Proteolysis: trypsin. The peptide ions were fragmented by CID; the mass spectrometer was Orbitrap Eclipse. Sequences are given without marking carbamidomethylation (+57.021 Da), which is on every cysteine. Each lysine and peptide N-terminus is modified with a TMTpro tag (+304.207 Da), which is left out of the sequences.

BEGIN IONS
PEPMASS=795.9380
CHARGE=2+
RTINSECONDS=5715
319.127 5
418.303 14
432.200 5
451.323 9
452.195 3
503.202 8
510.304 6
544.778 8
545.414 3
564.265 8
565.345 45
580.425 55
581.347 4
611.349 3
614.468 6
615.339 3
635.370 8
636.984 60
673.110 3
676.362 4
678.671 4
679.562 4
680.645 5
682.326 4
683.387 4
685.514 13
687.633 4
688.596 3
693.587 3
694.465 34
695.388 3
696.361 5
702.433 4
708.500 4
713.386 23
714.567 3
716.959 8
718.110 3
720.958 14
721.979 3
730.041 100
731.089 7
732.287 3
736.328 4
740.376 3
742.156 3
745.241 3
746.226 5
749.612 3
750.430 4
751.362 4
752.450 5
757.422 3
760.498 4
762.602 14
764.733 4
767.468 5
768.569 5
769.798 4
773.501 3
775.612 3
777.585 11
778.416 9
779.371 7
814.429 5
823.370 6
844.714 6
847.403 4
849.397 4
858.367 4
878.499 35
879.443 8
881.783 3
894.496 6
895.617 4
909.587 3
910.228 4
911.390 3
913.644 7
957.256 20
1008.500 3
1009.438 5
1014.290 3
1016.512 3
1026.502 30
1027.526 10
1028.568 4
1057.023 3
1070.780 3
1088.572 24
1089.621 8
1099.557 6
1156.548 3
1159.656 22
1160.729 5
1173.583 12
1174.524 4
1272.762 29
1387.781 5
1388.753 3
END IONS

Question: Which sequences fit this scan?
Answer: LFPDTPLALDAN
Probability correct: 99%

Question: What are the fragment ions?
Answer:
319.127 → y3
418.303 → b1
432.200 → y4
695.388 → y7-H2O
696.361 → y7-NH3
713.386 → y7
814.429 → y8
878.499 → b5
1008.500 → y10-H2O
1026.502 → y10
1156.548 → y11-NH3
1159.656 → b8
1173.583 → y11
1272.762 → b9
1387.781 → b10

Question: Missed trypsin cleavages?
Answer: No site was missed.